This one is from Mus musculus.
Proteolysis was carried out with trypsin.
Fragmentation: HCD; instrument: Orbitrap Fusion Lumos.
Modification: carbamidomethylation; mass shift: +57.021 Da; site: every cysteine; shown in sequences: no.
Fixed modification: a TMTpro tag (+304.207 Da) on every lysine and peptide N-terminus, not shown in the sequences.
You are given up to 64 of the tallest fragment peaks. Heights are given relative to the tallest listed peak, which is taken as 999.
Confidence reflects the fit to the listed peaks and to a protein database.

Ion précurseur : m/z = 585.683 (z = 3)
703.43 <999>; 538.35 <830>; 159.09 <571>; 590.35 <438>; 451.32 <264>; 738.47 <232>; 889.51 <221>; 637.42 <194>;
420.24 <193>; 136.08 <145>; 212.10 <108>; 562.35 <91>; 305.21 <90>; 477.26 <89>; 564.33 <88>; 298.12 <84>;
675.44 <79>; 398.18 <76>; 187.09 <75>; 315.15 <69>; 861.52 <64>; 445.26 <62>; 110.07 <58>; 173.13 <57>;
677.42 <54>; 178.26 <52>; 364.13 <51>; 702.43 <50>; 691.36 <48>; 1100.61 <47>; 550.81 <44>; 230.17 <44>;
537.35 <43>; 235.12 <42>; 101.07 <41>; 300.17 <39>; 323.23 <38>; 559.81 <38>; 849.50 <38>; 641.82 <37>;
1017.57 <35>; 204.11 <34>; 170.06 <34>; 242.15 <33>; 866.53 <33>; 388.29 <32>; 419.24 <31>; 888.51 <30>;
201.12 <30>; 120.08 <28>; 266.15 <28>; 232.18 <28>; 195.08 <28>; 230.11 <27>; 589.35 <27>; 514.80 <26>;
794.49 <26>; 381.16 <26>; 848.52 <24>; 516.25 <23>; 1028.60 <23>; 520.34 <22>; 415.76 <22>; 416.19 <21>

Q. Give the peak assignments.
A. y1 +K 451.32, y2 +S 538.35, y3 +V 637.42, y4 +T 738.47, y5 +Q 866.53, b1 +N[+0.9840] 420.24, b2 +G 477.26, b3 +I 590.35, b4 +L 703.43, b5 +W 889.51, b6 +Q 1017.57, y2-H2O 520.34, y5-H2O 848.52, y5-NH3 849.50, b7-H2O 1100.61, a3 562.35, a4 675.44, a5 861.52, int TV-CO 173.13, int TV 201.12, int QT-H2O 212.10, int QT 230.11, int LW 300.17, int WQ 315.15, int WQT-H2O 398.18, int WQT 416.19, Imm-Q 101.07, Imm-W 159.09, tag ion 305.21

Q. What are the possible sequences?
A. N[+0.9840]GILWQTVSK
Reliability: secure
Competing matches: none found

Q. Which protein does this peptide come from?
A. Titin (Ttn, A2ASS6), residues 23090 to 23099.

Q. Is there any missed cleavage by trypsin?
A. None present.

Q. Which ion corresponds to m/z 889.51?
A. m/z 889.51 = b5; the first 5 residues (NGILW), charge 1+.